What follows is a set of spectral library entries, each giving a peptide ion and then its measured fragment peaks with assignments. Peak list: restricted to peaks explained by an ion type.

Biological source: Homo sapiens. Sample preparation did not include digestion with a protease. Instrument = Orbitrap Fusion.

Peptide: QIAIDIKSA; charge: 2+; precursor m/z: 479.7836
84.044 4 imm. Q-NH3
84.081 10 imm. K-NH3
86.097 27 imm. L/I
101.071 2 a1
177.087 5 y2
201.124 4 y4-NH3++
214.156 15 a2
224.140 4 b2-H2O
225.124 2 b2-NH3
242.151 5 b2
295.177 6 b3-H2O
296.161 3 b3-NH3
300.156 11 int(AID)
305.183 13 y3
409.246 7 b4-NH3
413.241 2 int(IAID)
418.267 9 y4
444.247 2 int(DIKS)
523.289 16 b5-H2O
533.294 31 y5
628.367 3 y6-H2O
636.373 5 b6-H2O
637.362 4 b6-NH3
646.378 7 y6
717.415 25 y7
764.467 3 b7-H2O
958.557 100 parent
P(correct): 99%

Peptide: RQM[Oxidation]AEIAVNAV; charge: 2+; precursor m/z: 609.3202
86.095 3 imm. L/I
158.092 4 int(NA-CO)
171.112 2 y2-H2O
186.087 5 int(NA)
189.123 5 y2
214.118 3 int(VN)
285.155 3 y3-H2O
303.166 7 y3
373.185 2 b6++
385.208 2 y4-NH3
402.234 2 y4
473.272 2 y5
503.239 3 b4
568.284 7 b5-CH4SO
632.282 19 b5
681.368 4 b6-CH4SO
717.371 3 a6
745.366 26 b6
752.404 10 b7-CH4SO
788.408 8 a7
816.403 63 b7
851.472 7 b8-CH4SO
887.475 7 a8
915.471 52 b8
965.517 5 b9-CH4SO
1029.514 38 b9
1036.551 3 b10-CH4SO
1072.554 2 a10
1100.551 100 b10
1217.632 45 parent
P(correct): 99%